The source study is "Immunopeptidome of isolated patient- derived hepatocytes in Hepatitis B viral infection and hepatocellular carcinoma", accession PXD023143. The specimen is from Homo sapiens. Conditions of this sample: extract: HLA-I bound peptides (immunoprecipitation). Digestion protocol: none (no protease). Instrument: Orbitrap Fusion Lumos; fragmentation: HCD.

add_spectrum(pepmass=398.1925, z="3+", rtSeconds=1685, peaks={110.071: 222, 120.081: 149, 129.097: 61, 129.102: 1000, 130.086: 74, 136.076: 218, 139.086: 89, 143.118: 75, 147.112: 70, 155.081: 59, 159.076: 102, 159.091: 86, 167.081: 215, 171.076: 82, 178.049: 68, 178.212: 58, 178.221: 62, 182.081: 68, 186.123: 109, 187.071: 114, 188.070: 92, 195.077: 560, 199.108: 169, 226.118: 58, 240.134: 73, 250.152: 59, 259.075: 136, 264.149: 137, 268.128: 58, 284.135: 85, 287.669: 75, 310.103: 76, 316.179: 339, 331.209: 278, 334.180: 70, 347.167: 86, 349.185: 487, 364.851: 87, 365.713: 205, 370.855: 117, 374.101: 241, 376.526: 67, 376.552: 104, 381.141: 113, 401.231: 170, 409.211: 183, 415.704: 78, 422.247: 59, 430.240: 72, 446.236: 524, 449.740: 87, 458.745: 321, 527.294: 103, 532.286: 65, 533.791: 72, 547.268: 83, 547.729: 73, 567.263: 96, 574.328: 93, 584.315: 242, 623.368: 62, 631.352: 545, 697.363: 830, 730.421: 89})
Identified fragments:
y3	331.209
y4	446.236
y5	574.328
y5(2+)	287.669
y6	631.352
y6(2+)	316.179
y7	730.421
y7(2+)	365.713
y8(2+)	401.231
y9(2+)	458.745
y9-H2O(2+)	449.740
b2-H2O	259.075
b3-H2O	374.101
First choice: EM(ox)DAVGKDGRV - 0.99
Monoisotopic mass: 1191.5554 Da | Error: +0.2 ppm | Bonds covered: 7 of 10 | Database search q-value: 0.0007 | Taxon: Homo sapiens